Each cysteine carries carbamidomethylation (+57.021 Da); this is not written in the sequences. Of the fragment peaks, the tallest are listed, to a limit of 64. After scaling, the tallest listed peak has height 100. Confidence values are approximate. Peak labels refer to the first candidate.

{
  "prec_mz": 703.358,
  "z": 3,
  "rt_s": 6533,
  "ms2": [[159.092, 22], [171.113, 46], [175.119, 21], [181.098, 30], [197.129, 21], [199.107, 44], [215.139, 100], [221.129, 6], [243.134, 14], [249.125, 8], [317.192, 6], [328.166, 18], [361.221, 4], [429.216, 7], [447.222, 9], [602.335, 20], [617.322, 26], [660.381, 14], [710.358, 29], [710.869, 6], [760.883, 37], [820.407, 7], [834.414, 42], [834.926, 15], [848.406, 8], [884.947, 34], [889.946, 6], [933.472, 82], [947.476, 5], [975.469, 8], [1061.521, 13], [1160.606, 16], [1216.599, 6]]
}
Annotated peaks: 175.12 (y1 +R), 317.19 (y3 +AA), 602.34 (y5 +RE), 617.32 (y11++), 710.36 (y12++ +W), 760.88 (y13++ +T), 834.41 (y14++ +F), 884.95 (y15++ +T), 933.47 (y16++ +P), 243.13 (b2 +EI), 975.47 (y8-NH3), 1216.60 (y11-NH3), 215.14 (a2), 171.11 (int. PT-CO), 181.10 (int. PT-H2O), 199.11 (int. PT), 221.13 (int. TF-CO), 249.13 (int. TF), 447.22 (int. PTFT), 159.09 (imm(W))
Proposed sequence: EIPTFTWGAIFQDREAAR
Match confidence: very high, 99%
Chemical formula: C96H142N26O28
Calculated mass: 2107.0487 Da
Explained intensity: 81%
Cleavages seen: 9 of 17
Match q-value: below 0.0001
Observed mass: 2107.052 Da
Order not shown by the fragments: E1-I2, G8-D13, R14-E15

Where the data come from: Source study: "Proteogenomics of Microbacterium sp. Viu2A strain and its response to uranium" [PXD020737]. The analysed material came from Microbacterium sp. Shotgun proteomics of the bacterium Microbacterium sp. Viu2A exposed to 10 µM uranyl nitrate versus an unexposed control. Cells were sampled 30 min, 4 h and 24 h after exposure, and proteins were identified against a database derived from the strain's complete genome. Sample conditions: strain: Viu2A. The digest was prepared with trypsin. For these measurements the instrument was Q Exactive HF.